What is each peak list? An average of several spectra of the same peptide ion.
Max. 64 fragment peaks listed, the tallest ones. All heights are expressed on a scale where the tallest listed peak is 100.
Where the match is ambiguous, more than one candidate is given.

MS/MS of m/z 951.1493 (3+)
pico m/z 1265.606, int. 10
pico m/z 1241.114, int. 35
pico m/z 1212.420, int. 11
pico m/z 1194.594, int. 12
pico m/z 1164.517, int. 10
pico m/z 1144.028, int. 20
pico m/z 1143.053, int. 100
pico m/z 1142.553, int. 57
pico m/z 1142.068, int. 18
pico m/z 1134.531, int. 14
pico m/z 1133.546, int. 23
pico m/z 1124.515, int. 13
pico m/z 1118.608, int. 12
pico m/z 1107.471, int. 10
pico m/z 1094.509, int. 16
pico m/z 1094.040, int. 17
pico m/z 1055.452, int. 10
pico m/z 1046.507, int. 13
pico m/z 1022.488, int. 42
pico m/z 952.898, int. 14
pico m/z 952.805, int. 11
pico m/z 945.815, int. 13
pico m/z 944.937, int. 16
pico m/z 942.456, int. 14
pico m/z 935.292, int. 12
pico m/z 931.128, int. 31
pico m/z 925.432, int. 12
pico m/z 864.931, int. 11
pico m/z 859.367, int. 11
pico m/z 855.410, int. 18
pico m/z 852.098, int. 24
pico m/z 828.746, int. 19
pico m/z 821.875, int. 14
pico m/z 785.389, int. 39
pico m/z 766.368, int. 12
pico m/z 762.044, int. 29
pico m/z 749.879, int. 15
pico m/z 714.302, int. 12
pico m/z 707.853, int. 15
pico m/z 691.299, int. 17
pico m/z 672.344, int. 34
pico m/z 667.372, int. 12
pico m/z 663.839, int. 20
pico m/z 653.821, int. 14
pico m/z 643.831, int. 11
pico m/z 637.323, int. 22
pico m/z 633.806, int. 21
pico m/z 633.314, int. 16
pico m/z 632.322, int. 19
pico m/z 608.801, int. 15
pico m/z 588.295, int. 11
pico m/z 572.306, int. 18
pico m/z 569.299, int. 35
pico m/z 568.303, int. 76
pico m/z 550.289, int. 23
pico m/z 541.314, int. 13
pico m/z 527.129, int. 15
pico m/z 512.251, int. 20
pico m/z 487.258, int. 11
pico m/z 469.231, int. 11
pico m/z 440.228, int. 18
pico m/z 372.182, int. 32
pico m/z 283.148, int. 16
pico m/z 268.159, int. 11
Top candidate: TAGAAPVPPPEAAAAAATAAATPAPTSEQHR [probable]
Elemental formula: C122H195N37O42
Backbone bonds with an ion: 9 of 30
Order not shown by the fragments: T1-A5, P9-A19, A21-T22, A24-E28, Q29-R31
Ions assigned: 440.228 y3+ +QHR | 925.432 y8+ | 1022.488 y9+ +P | 1194.594 y11+ +AT | 1265.606 y12+ +A | 633.314 y12++ | 1094.040 y23++ | 1142.553 y24++ +P | 372.182 b5+ | 469.231 b6+ +P | 568.303 b7+ +V | 1133.546 y24-H2O++ | 550.289 b7-H2O+ | 268.159 internal APV | 569.299 b7+ isotope | 633.806 y12++ isotope | 1143.053 y24++ isotope

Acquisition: Sample species: Zea mays. Fragmented by CID.